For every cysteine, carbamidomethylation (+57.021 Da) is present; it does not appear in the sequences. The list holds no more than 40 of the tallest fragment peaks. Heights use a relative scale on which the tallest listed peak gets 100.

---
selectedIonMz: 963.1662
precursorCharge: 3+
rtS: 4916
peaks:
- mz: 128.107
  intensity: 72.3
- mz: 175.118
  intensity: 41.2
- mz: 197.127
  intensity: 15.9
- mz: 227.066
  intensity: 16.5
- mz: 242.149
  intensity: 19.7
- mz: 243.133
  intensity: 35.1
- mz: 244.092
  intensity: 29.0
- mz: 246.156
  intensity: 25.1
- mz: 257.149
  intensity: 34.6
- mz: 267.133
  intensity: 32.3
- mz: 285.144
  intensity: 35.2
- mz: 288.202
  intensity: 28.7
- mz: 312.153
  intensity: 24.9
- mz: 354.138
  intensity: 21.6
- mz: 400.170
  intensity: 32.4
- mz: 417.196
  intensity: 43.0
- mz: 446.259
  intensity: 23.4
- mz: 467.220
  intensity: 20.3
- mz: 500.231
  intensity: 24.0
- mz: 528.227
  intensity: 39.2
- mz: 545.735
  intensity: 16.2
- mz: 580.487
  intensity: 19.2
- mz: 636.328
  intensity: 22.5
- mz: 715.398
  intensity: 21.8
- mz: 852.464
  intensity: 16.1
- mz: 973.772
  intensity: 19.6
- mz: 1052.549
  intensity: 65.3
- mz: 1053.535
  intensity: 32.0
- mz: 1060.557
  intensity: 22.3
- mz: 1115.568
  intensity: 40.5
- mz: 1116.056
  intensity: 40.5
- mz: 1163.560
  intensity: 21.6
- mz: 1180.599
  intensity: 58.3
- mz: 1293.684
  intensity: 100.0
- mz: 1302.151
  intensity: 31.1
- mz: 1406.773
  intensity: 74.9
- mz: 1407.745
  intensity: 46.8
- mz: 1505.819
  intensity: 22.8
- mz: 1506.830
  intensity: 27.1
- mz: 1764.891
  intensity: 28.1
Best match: (ac)-LEDQLQGGQLEEVILQAEHELNLAR - confident, 99%
Formula: C124H203N35O44
Calculated monoisotopic mass: 2886.4723 Da
Intensity explained: 67%
Bond coverage: 12 of 24
From protein: NADH dehydrogenase [ubiquinone] 1 alpha subcomplex subunit 5 (NDUFA5, Q16718)
Position in protein: 68-92
Protein's organism: Homo sapiens
What each peak is:
* 1293.684 = y11
* 1406.773 = y12
* 128.107 = a1
* 1052.549 = y9
* 1180.599 = y10
* 175.118 = y1
* 1115.568 = y20-NH3²⁺
* 528.227 = b4
* 285.144 = b2
* 243.133 = internal LE
* 257.149 = a2
* 400.170 = b3
* 267.133 = b2-H2O
* 1302.151 = y23²⁺
* 244.092 = internal DQ
* 1506.830 = y13+i
* 246.156 = y2
* 500.231 = a4
* 1505.819 = y13
* 715.398 = y6
* 1163.560 = y10-NH3
* 242.149 = internal QL
* 852.464 = y7

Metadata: The sample was sourced from Homo sapiens. Experimental condition: clinical group: histologically normal; time: adult; material: heart; extract: SDS-PAGE gel protein fractionation; method: gel fractionation, LTQ Orbitrap Elite; fraction: 21. The protease here was trypsin. Fragmentation = HCD.